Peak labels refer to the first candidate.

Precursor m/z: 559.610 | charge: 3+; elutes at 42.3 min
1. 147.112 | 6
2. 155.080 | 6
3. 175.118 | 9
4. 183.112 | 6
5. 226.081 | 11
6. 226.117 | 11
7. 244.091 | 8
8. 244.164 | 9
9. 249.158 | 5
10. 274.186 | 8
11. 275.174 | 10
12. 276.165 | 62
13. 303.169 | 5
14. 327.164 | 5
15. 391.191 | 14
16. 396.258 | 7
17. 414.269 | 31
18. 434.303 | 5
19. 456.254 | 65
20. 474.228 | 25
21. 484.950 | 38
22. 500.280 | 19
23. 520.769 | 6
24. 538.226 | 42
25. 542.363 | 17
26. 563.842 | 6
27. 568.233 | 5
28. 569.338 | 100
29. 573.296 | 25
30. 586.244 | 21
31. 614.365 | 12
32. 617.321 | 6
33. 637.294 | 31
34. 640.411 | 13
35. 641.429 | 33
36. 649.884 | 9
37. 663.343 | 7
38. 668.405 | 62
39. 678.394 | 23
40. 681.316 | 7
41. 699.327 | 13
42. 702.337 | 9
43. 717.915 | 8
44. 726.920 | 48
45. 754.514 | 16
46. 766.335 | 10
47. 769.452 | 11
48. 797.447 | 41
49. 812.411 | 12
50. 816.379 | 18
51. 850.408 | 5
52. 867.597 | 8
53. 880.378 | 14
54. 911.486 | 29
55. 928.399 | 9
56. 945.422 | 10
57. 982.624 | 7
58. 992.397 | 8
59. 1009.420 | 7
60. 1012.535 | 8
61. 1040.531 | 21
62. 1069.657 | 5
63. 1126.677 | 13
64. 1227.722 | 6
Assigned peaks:
y1 175.118
y2 276.165
y3 391.191
y4 538.226
y5 637.294
y6 766.335
y7 880.378
y8 1009.420
b4 456.254
b5 569.338
b6 668.405
b7 797.447
b8 911.486
b9 1040.531
b9^2+ 520.769
y4-CH4SO 474.228
y5-CH4SO 573.296
y6-CH4SO 702.337
y7-CH4SO 816.379
y8-CH4SO 945.422
y8-NH3 992.397
a6 640.411
a7 769.452
a9 1012.535
internal EN-H2O 226.081
internal EN 244.091
Best match: IRADIVENQ[Deamidated]VM[Oxidation]DTR (0.99)
Formula: C68H117N21O26S; Species: Mus musculus; Precursor neutral mass: 1675.808 Da; Residues whose order the peaks leave open: I1-D4

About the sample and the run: The sample originates from Mus musculus. Conditions of this sample: material: neutrophils; treatment: fMLP; bait GST-Rac1-G15A; extract: GST-Rac1-G15A pull-down, high-pH reversed-phase fractions. Digestion enzyme: trypsin. Data were collected with HCD fragmentation on Orbitrap Fusion Lumos.